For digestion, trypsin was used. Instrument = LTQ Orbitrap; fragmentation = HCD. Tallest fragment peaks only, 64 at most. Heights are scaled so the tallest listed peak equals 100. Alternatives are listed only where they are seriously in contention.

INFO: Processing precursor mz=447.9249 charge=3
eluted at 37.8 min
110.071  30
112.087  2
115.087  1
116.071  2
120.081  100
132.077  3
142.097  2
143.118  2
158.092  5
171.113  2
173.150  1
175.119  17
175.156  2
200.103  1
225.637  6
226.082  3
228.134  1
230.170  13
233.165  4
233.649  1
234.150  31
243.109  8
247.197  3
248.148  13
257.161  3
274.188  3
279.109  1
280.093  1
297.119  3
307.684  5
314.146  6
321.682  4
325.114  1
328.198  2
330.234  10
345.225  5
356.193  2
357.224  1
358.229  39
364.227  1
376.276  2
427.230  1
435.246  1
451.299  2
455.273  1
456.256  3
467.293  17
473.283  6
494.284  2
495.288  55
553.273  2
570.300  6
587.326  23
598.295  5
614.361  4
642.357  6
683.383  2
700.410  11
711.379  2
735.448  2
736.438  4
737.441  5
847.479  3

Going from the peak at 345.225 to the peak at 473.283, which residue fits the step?
Gap 128.058: glutamine (Q), residue mass 128.059.

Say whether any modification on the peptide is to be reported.
Yes, the peptide is modified: a TMT 6/10/11-plex tag on the N-terminus.

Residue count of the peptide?
Number of residues: 9.

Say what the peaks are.
175.119: y1+ +R
274.188: y2+ +V
345.225: y3+ +A
473.283: y4+ +Q
587.326: y5+ +N
700.410: y6+ +I
847.479: y7+ +F
358.229: b1+ +[TMT6plex]-Q
495.288: b2+ +H
248.148: b2++
642.357: b3+ +F
321.682: b3++
435.246: b5++ +IN
158.092: y1-NH3+
257.161: y2-NH3+
328.198: y3-NH3+
455.273: y4-H2O+
456.256: y4-NH3+
570.300: y5-NH3+
683.383: y6-NH3+
330.234: a1+
467.293: a2+
614.361: a3+
143.118: internal-AV-CO
171.113: internal-AV
200.103: internal-QA
228.134: internal-IN
243.109: internal-NQ
314.146: internal-NQA
356.193: internal-INQ
427.230: internal-INQA
110.071: H immonium
112.087: R-NH3 immonium
120.081: F immonium
230.170: tag ion

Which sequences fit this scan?
[TMT6plex]-QHFINQAVR (0.99)

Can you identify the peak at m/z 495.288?
That's b2+ at m/z 495.288, in other words the first 2 residues (QH), charge 1+.